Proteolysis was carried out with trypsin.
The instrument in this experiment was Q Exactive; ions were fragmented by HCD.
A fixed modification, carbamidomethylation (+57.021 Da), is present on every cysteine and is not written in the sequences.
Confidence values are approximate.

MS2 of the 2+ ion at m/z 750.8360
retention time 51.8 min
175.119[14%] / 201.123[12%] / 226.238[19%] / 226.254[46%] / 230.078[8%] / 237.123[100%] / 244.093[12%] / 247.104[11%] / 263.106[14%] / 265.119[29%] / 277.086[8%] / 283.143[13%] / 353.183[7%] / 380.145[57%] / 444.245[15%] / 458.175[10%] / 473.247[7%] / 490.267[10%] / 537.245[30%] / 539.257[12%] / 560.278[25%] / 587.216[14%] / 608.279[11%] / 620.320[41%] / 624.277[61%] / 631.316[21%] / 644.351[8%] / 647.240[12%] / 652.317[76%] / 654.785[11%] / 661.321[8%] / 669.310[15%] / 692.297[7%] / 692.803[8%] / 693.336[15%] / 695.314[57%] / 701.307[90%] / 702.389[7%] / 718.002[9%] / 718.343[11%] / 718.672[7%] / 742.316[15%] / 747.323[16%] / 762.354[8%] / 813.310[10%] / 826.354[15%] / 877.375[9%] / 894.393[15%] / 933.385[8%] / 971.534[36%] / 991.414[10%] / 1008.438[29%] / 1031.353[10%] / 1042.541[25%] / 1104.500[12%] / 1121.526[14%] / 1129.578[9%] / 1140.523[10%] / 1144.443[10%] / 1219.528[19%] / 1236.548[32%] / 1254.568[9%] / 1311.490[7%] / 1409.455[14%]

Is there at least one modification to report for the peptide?
Negative.

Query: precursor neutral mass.
1499.657 Da = 2 × (m/z − 1.00728).

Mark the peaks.
y2+ at 247.104; y6+ at 747.323; y7+ at 894.393; y8+ at 1008.438; y9+ at 1121.526; y10+ at 1236.548; b2+ at 265.119; b3+ at 380.145; b9+ at 1140.523; b10+ at 1254.568; y2-NH3+ at 230.078; y7-NH3+ at 877.375; y8-NH3+ at 991.414; y9-NH3+ at 1104.500; y10-NH3+ at 1219.528; a2+ at 237.123; precursor-NH3++ at 742.316

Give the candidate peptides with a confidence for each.
TYDLNFKEENNN
Probability correct: 99%

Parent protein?
Bifunctional enolase 2/transcriptional activator (ENO2, P25696), residues 262 to 273; number of other genes with the same peptide: 3.

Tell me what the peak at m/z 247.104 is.
Ion: y2+. m/z: 247.104. Corresponds to the last 2 residues (NN), charge 1+.